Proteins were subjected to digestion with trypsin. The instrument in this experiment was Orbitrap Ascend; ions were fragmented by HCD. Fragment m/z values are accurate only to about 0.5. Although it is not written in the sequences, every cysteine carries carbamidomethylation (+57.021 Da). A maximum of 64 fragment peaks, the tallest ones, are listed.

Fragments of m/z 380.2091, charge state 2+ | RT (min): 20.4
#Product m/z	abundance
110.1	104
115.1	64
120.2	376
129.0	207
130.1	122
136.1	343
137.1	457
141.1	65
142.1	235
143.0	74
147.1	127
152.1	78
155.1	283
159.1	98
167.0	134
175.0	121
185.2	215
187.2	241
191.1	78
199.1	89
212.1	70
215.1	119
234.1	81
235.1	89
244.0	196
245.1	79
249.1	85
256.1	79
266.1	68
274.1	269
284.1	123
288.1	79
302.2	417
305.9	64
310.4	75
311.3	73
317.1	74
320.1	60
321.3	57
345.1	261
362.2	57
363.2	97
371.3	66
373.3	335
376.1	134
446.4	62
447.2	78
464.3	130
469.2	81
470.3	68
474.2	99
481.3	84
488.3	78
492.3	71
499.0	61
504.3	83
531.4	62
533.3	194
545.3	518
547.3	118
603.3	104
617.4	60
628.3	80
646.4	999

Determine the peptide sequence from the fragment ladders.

The precursor at m/z 380.2091, charge 2+, has a neutral mass of 758.404 Da.

Take water plus a proton (19.018) as the start and read the y series from the C-terminus:
y ion 155.1: +136.1 = a stretch that the mass alone does not identify
y ion 302.2: +147.1 = F
y ion 373.3: +71.1 = A
y ion 488.3: +115.0 = D
y ion 545.3: +57.0 = G
y ion 646.4: +101.1 = T
End of the y ladder to MH+: 113.0 = L/I

What the steps support is LTGDAF(136.1 Da); they leave the rest open. I and L are not distinguished.

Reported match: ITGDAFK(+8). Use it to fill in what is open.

Gap 136.1 -> K(+8) (136.109)
Calculated mass 758.405 Da; observed 758.404 Da.

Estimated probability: 0.99
Fragment matches:
120.2 → F immonium
137.1 → y1-18
155.1 → y1
187.2 → a2
215.1 → b2
302.2 → y2
371.3 → parent-18^2
373.3 → y3
488.3 → y4
545.3 → y5
628.3 → y6-18
646.4 → y6